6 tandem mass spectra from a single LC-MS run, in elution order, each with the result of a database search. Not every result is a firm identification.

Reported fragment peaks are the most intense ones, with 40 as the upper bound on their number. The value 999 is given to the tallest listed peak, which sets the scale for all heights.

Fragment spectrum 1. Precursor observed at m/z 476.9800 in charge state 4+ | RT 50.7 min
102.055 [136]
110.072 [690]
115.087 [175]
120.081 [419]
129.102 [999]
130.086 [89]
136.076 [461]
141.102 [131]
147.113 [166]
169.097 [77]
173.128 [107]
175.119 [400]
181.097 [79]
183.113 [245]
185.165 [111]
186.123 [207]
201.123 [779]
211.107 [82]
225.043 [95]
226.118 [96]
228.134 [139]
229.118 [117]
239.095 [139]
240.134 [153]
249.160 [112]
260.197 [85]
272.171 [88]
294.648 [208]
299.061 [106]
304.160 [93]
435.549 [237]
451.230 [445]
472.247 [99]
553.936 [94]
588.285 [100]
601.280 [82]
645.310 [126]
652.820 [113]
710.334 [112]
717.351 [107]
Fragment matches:
- 175.119: y1 +R
- 304.160: y2 +E
- 451.230: y3 +F
- 226.118: y3^2
- 588.285: y4 +H
- 294.648: y4^2
- 645.310: y5 +G
- 652.820: y11^2
- 435.549: y11^3
- 710.334: y12^2 +D
- 229.118: b2 +DL
- 601.280: b5 +EKD
- 211.107: b2-H2O
- 201.123: a2
- 102.055: imm. E
- 110.072: imm. H
- 120.081: imm. F
Best match: DLEKDIRSDTSGHFER (90%)

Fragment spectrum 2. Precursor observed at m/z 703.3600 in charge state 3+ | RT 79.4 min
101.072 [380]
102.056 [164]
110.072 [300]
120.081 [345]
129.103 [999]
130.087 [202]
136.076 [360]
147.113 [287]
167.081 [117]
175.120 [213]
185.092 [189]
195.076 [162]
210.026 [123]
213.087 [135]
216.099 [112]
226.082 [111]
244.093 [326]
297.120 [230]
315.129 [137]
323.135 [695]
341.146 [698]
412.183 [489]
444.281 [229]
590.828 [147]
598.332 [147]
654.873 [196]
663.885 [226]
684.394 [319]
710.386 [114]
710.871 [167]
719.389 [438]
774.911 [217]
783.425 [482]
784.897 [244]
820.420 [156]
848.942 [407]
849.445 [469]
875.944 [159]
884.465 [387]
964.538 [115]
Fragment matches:
- 147.113: y1 +K
- 598.332: y9^2
- 654.873: y10^2 +L
- 719.389: y11^2 +E
- 783.425: y12^2 +Q
- 848.942: y13^2 +M
- 884.465: y14^2 +A
- 213.087: b2 +(pyro)-QT
- 341.146: b3 +Q
- 412.183: b4 +A
- 129.103: y1-H2O
- 130.087: y1-NH3
- 710.386: y11-H2O^2
- 774.911: y12-NH3^2
- 875.944: y14-NH3^2
- 195.076: b2-H2O
- 323.135: b3-H2O
- 185.092: a2
- 101.072: imm. Q
- 102.056: imm. E
- 110.072: imm. H
- 849.445: y13^2+i
Best match: (pyro)-QTQAMQELHRVELEREK (99%)

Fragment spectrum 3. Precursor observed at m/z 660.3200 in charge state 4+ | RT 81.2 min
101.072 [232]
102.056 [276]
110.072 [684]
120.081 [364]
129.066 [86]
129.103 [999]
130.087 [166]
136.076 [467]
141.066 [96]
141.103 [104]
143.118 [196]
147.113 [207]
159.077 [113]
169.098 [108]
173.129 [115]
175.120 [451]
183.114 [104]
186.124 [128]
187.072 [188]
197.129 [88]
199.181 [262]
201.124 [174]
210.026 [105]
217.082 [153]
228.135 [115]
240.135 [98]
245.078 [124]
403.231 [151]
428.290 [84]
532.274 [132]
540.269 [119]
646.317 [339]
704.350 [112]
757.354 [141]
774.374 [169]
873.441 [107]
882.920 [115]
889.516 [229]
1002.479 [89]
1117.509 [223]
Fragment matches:
- 175.120: y1 +R
- 403.231: y3 +ID
- 532.274: y4 +E
- 646.317: y5 +N
- 774.374: y6 +Q
- 873.441: y7 +V
- 1002.479: y8 +E
- 1117.509: y9 +D
- 186.124: b2 +KG
- 704.350: b12^2
- 882.920: b15^2 +IDE
- 757.354: y6-NH3
- 169.098: b2-NH3
- 101.072: imm. Q
- 102.056: imm. E
- 110.072: imm. H
Best match: KGEKEQQEAIEHIDEVQNEIDR picked at isotope +1 (60%) or KGEKEQ(deam)QEAIEHIDEVQNEIDR (15%) or KGEKEQQ(deam)EAIEHIDEVQNEIDR (15%)

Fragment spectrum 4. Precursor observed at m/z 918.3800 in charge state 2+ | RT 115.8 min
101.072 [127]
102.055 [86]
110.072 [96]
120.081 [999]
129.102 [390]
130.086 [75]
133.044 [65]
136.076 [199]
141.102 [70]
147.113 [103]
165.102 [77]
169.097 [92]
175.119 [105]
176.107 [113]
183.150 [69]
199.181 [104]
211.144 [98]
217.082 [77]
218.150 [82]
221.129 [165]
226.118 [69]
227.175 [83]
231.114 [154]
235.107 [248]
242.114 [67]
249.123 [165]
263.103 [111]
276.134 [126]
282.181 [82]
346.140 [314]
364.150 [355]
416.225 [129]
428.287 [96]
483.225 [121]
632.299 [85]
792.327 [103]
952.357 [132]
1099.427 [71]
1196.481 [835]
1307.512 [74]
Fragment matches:
- 175.119: y1 +R
- 416.225: y4 +SGP
- 632.299: y6 +SE
- 792.327: y7 +C(cam)
- 952.357: y8 +C(cam)
- 1099.427: y9 +F
- 1196.481: y10 +P
- 249.123: b2 +FT
- 364.150: b3 +D
- 1307.512: y11-NH3
- 231.114: b2-H2O
- 346.140: b3-H2O
- 221.129: a2
- 217.082: int TD
- 226.118: int QP
- 235.107: int DF-CO
- 242.114: int SGP
- 263.103: int DF
- 276.134: int FQ
- 101.072: imm. Q
- 102.055: imm. E
- 120.081: imm. F
- 133.044: imm. C(cam)
Best match: FTDFQPFC(cam)C(cam)SESGPR picked at isotope +1 (90%)

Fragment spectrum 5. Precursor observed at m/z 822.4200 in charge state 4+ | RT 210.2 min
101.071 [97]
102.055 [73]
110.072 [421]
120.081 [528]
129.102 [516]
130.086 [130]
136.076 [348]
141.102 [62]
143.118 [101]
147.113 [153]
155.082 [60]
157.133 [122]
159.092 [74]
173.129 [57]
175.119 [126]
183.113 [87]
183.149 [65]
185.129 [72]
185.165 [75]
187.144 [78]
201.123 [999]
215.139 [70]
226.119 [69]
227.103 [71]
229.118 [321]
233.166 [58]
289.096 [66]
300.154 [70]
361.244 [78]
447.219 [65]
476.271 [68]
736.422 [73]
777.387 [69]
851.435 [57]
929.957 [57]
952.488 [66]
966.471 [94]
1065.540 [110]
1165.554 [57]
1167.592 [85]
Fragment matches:
- 147.113: y1 +K
- 361.244: y3 +TI
- 476.271: y4 +D
- 736.422: y6 +FL
- 952.488: y8 +TD
- 1167.592: y10 +NT
- 229.118: b2 +DL
- 300.154: b3 +A
- 929.957: b17^2
- 129.102: y1-H2O
- 130.086: y1-NH3
- 201.123: a2
- 157.133: int LA-CO
- 185.129: int LA
- 187.144: int TI-CO
- 215.139: int TI
- 289.096: int AGC(cam)
- 102.055: imm. E
- 110.072: imm. H
- 120.081: imm. F
Best match: DLAGC(cam)IHGLSNVKLNEHFLNTTDFLDTIK picked at isotope +1 (85%)

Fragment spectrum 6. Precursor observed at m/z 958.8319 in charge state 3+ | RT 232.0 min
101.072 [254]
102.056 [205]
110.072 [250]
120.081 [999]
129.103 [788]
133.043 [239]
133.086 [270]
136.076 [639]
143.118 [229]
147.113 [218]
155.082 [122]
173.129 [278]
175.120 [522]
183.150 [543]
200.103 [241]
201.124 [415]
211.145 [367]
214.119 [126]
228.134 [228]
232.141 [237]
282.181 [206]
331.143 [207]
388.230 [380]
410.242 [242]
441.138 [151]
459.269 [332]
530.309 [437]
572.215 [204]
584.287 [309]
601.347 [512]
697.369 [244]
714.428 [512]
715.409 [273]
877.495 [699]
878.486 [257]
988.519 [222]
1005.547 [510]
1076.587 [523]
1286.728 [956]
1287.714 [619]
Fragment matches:
- 175.120: y1 +R
- 232.141: y2 +G
- 388.230: y4 +GV
- 459.269: y5 +A
- 530.309: y6 +A
- 601.347: y7 +A
- 714.428: y8 +L
- 877.495: y9 +Y
- 1005.547: y10 +Q
- 1076.587: y11 +A
- 1286.728: y13 +PL
- 988.519: y10-NH3
- 584.287: b6-H2O
- 697.369: b7-H2O
- 143.118: a2
- 183.150: int PL-CO
- 200.103: int AQ
- 211.145: int PL
- 214.119: int AAA
- 228.134: int GGL
- 282.181: int PLA
- 331.143: int AC(cam)V
- 410.242: int PLAQ
- 101.072: imm. Q
- 133.043: imm. C(cam)
- 136.076: imm. Y
Best match: LGTAC(cam)VLIVGC(cam)GGLGC(cam)PLAQYLAAAGVGR (90%)

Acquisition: This one is from Homo sapiens. Sample details: material: peripheral blood mononuclear cells; treatment: inflammatory stimulation plus dexamethasone; extract: cytoplasmic proteins. The digest was prepared with trypsin. Fragmentation was done with HCD.